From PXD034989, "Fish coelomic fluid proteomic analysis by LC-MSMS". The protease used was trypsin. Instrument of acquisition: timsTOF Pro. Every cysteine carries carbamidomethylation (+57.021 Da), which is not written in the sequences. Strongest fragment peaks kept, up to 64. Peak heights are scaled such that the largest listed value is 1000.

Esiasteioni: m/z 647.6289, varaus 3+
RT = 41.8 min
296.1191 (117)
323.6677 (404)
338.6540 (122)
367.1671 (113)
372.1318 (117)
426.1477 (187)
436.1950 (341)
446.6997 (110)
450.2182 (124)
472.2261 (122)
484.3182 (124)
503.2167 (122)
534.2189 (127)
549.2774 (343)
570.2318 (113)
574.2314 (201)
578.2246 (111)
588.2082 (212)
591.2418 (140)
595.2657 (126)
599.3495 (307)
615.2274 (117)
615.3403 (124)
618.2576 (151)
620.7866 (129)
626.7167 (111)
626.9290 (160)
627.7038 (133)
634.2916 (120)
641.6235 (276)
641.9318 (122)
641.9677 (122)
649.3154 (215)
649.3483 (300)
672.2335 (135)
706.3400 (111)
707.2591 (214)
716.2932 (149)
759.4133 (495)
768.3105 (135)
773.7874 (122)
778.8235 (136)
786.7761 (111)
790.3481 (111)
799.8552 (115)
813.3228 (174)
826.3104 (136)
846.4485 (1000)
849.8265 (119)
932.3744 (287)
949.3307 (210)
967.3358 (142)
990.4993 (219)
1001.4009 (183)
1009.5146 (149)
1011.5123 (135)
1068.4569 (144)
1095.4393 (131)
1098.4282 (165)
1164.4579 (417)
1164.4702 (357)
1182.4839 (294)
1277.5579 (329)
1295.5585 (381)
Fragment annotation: 323.6677 y5++; 372.1318 internal PNC; 436.1950 y3; 549.2774 y4; 588.2082 internal PNCSE; 641.6235 precursor-H2O+++; 641.9677 precursor-NH3+++; 716.2932 b6; 759.4133 y6; 790.3481 y13-NH3++; 846.4485 y7; 932.3744 b8; 1009.5146 y8; 1095.4393 b9; 1164.4579 b10-H2O; 1182.4839 b10; 1277.5579 b11-H2O; 1295.5585 b11
Assignment: SKEPNCSEYSLPICTR
Chance of being right: 0.90
Runners-up: -
Mods: only the fixed ones
Calculated mass: 1939.8768 Da
Precursor neutral mass: 1939.865 Da
Residues the ladder does not order: S1-C6, S7-E8, C14-R16